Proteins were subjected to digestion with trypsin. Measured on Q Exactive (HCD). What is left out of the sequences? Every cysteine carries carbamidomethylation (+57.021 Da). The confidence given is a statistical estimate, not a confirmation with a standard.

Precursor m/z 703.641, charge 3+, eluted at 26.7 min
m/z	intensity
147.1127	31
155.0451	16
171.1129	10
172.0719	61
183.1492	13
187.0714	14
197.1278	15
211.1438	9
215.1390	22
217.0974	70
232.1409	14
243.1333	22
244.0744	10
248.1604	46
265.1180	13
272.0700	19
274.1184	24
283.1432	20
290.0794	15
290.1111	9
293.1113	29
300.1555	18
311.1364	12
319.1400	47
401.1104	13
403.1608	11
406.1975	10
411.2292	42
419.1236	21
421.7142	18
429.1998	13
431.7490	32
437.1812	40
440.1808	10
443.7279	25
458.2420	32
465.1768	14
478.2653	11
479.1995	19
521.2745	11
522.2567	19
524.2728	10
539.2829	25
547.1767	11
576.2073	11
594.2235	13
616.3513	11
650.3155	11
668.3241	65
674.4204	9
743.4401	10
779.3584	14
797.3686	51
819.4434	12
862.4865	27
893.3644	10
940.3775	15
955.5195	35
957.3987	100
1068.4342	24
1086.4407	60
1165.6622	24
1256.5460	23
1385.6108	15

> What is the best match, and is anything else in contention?
GNFYEIEGLECEEQYTK (high)

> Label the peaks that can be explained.
147.1127 y1, 155.0451 b2-NH3, 171.1129 int GL, 172.0719 b2, 187.0714 int EG, 215.1390 int EI-CO, 243.1333 int EI, 248.1604 y2, 265.1180 int YT, 272.0700 int EC-H2O, 283.1432 int FY-CO, 290.0794 int EC, 293.1113 int YE, 300.1555 int IEG, 311.1364 int FY, 319.1400 b3, 401.1104 int ECE-H2O, 406.1975 int YEI, 419.1236 int ECE, 429.1998 int EIEG, 440.1808 int FYE, 465.1768 b4-NH3, 479.1995 y7++, 521.2745 y4-H2O, 522.2567 y4-NH3, 539.2829 y4, 594.2235 b5-NH3, 650.3155 y5-H2O, 668.3241 y5, 779.3584 y6-H2O, 797.3686 y6, 893.3644 b8-NH3, 940.3775 y7-NH3, 957.3987 y7, 1068.4342 y8-H2O, 1086.4407 y8, 1256.5460 y10

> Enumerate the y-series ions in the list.
y1, y2, y4, y5, y6, y7, y8 and y10.

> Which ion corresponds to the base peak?
mz=957.3987; ion=y7; description=the last 7 residues (CEEQYTK), charge 1+